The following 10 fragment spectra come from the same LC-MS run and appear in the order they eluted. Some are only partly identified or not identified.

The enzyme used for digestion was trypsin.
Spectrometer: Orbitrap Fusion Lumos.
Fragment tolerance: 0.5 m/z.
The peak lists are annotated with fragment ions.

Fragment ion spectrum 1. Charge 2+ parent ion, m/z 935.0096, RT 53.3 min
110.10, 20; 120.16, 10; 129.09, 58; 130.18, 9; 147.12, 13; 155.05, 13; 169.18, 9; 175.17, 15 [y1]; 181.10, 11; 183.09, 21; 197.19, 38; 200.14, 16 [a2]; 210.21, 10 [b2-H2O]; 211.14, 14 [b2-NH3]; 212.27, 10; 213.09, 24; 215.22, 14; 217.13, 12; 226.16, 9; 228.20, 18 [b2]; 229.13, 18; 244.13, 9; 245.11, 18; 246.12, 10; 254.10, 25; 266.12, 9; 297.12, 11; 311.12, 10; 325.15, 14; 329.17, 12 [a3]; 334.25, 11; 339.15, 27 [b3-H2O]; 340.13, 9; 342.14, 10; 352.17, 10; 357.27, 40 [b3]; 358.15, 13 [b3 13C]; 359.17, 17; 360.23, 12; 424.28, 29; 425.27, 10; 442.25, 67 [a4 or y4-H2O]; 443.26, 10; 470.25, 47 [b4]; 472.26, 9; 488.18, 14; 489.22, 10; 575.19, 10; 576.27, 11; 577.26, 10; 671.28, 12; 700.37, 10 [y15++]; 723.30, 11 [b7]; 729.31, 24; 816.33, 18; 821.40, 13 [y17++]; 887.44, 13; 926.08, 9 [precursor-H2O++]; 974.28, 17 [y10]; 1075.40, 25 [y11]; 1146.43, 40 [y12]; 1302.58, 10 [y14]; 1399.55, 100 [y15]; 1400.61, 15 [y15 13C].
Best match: KVEIPGVATTASPSAEVGR
Est. probability: 90%
Formula: C80H137N23O28

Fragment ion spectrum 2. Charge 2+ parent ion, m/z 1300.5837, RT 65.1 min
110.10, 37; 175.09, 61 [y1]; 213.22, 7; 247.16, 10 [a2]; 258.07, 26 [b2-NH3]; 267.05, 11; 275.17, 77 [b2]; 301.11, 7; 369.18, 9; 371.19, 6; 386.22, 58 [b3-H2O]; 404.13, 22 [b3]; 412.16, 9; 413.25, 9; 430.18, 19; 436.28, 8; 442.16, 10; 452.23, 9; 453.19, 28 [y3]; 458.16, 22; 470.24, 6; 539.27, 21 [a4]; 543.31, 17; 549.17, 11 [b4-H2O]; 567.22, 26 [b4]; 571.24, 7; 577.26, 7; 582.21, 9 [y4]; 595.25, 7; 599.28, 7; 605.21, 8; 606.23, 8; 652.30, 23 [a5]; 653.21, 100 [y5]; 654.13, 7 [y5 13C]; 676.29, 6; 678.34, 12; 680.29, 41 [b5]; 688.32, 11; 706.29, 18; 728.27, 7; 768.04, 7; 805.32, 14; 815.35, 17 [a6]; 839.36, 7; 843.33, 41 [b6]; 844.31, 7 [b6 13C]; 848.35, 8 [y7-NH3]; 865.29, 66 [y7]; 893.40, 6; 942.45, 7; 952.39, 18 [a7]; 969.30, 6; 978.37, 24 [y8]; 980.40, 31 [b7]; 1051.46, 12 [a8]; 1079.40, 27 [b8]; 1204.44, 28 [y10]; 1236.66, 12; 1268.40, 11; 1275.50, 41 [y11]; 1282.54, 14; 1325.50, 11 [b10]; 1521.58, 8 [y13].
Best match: HHEYLYHVMDAPEIPDAEYDR
Est. probability: 99%
Formula: C116H162N30O37S

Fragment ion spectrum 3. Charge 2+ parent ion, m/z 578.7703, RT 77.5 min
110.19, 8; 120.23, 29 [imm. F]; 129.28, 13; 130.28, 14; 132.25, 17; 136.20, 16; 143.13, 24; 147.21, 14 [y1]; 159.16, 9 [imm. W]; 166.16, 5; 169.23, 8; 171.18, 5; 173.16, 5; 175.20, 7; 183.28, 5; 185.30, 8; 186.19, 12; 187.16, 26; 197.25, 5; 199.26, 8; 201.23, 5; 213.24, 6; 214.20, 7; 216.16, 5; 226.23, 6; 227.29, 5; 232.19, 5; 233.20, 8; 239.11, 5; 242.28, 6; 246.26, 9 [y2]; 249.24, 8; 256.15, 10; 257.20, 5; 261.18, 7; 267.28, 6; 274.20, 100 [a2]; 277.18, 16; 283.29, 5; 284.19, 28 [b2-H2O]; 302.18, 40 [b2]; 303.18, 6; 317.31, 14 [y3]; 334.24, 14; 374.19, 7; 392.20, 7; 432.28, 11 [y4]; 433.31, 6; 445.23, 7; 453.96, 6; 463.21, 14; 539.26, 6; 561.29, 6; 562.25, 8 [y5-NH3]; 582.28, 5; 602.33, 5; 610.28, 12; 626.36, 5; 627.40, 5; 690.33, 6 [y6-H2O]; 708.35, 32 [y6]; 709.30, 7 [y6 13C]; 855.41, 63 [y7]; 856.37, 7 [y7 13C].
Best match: DWFEFDAVK
Est. probability: 99%
Formula: C56H73N11O16

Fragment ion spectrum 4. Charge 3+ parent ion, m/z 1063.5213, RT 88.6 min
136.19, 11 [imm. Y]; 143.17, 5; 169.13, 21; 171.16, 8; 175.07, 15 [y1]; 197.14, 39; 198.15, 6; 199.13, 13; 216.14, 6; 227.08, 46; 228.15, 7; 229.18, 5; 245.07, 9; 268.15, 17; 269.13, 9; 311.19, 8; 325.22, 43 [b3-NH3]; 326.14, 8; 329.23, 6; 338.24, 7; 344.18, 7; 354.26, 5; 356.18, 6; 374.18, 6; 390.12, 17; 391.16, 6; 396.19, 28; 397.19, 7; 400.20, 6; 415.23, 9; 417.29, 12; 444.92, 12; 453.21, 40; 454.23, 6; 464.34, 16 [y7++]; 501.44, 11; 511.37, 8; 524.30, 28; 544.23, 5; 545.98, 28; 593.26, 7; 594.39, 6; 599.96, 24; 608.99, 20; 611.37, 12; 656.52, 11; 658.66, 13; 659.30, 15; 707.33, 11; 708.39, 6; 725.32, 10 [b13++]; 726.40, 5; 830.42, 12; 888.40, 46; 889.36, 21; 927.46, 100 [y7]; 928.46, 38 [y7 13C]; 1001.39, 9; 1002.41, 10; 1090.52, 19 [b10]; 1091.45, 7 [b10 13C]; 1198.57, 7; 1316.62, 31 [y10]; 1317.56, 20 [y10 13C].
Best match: NNIGIITSYNDMLSAHQPYEHYPEIIR
Est. probability: 90%
Formula: C142H214N38O44S

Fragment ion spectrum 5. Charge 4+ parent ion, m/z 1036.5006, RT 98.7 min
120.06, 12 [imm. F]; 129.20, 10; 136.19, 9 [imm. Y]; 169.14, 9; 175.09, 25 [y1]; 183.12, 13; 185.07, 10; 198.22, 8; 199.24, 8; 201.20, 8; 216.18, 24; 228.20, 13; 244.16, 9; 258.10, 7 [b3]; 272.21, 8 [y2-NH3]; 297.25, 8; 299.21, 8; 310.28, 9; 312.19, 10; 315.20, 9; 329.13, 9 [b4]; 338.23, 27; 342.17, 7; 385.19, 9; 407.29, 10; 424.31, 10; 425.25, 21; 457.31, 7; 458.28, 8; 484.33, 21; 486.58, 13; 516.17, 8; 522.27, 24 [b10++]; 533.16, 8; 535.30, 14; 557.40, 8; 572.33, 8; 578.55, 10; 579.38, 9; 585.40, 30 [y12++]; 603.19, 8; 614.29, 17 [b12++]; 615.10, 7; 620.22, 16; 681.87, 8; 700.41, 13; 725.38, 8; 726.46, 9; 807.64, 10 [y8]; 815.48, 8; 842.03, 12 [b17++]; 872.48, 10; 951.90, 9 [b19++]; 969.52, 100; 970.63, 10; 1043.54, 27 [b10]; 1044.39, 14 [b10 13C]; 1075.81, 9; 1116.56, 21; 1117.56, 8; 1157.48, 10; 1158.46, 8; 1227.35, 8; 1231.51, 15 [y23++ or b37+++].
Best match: SGIAHTM[Oxidation]EEALAVAADVGYPC[Carbamidomethyl]IIRPSFTM[Oxidation]GGTGGGIAYNR
Est. probability: 90%
Formula: C178H280N50O58S3

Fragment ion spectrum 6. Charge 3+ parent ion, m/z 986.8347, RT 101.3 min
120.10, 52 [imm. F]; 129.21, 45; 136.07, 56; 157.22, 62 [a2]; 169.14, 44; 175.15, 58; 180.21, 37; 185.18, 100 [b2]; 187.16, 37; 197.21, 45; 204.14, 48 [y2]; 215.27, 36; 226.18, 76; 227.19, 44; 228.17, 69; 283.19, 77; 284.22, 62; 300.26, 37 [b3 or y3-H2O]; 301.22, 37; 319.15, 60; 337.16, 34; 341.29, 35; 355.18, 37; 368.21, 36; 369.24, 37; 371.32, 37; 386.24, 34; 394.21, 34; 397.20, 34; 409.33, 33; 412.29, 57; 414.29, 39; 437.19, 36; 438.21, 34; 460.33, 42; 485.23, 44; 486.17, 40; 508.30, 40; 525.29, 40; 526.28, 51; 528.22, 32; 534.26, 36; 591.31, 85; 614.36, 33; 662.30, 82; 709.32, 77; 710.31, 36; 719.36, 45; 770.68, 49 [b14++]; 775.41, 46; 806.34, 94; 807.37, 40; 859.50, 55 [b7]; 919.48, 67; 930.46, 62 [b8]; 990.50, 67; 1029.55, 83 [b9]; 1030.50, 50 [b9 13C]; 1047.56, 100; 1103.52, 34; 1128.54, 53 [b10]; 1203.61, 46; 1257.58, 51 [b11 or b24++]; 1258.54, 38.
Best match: LADFFHQAVVEPQGMAILSQVSGSQNGK
Est. probability: 90%
Formula: C130H204N36O41S

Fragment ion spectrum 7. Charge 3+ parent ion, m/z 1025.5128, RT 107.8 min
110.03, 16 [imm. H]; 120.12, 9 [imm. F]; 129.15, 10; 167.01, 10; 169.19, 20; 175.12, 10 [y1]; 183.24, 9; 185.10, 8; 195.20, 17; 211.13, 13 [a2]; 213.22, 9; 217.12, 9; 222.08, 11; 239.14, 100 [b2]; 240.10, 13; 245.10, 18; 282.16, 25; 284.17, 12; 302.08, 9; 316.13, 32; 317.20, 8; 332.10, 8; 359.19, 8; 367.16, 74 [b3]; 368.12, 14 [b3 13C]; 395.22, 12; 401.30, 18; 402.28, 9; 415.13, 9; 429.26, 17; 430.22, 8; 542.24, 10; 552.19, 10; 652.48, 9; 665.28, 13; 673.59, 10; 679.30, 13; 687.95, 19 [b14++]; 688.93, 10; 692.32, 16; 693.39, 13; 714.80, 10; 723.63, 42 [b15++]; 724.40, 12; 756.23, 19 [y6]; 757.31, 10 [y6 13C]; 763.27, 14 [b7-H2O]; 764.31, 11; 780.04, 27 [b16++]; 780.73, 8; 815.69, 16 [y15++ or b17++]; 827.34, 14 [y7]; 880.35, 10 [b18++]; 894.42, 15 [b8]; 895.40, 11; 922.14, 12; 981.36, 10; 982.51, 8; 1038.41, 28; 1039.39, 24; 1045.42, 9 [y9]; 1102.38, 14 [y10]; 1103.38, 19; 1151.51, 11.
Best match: THQPFGLLHGGASAALAETLGSMAGYLM[Oxidation]TR
Est. probability: 90%
Formula: C134H212N38O41S2

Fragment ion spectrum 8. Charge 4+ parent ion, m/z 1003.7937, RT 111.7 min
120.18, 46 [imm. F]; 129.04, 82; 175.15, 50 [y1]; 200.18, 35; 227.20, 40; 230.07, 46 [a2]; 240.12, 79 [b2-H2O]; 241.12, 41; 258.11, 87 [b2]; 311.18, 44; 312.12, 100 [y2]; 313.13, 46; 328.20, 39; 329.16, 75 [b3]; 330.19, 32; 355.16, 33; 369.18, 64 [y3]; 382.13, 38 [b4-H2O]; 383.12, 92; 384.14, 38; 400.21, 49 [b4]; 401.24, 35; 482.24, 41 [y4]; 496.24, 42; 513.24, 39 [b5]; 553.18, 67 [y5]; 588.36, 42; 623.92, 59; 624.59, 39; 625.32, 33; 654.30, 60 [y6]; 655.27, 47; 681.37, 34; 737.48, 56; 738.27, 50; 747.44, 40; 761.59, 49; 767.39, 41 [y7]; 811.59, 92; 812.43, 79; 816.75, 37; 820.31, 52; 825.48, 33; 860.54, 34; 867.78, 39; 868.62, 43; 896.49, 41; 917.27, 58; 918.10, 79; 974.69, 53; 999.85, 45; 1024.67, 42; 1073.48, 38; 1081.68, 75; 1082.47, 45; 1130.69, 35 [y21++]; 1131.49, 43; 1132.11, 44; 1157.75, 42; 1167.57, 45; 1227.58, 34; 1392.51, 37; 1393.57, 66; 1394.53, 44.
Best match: QEAALGAGAAHSEALNFIVNTILAQKPELSAQLTAIGHR as its M+1 isotope
Est. probability: 90%
Formula: C176H288N52O55

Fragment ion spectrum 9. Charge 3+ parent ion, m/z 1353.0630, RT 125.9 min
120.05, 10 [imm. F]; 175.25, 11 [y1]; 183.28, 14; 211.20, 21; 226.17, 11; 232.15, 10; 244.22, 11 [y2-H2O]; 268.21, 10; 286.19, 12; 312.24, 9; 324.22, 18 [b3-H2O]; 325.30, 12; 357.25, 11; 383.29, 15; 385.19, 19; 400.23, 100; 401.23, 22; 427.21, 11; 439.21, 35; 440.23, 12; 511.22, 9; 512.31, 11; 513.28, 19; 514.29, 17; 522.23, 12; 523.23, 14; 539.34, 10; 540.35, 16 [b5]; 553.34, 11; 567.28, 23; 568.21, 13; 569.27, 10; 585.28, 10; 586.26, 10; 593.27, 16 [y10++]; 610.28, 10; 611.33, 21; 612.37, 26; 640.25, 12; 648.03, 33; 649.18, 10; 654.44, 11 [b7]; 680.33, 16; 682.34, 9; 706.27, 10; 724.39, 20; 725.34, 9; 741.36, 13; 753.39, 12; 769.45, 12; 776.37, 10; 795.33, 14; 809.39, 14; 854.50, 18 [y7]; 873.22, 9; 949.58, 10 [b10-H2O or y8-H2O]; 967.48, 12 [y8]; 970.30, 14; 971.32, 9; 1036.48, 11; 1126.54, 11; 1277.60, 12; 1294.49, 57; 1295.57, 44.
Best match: LVEVVGGILSGSLALLADAGHMLTDAAALLFALM[Oxidation]AVQFSR
Est. probability: 45%
Could also be: another sequence or form 55%

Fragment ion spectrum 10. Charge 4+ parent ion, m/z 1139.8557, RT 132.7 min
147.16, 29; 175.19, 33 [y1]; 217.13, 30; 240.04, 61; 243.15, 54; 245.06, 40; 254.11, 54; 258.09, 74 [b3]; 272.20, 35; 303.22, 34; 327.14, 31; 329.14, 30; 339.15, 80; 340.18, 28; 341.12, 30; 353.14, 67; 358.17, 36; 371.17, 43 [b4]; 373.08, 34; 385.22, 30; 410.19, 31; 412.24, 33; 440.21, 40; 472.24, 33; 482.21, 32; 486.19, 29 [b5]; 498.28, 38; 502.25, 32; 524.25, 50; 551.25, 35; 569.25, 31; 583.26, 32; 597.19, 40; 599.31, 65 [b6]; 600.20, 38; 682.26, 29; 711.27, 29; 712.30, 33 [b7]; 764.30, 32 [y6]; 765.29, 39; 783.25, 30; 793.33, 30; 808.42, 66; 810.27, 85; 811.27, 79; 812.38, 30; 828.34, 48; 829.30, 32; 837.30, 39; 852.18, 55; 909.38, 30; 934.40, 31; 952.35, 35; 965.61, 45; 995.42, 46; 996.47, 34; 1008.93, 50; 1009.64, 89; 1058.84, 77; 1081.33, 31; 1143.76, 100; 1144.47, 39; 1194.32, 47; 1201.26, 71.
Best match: GAELDLLIVM[Oxidation]KRTTARPRPAM[Oxidation]PATVWVQVEVEDSPHLIER
Est. probability: 90%
Could also be: EQLEDNVVLGTLMLEQDEVDGLVSGAVHTTANTIRPPLQLIK 5%
Another sequence also explains some of the peaks.
Formula: C200H331N57O60S2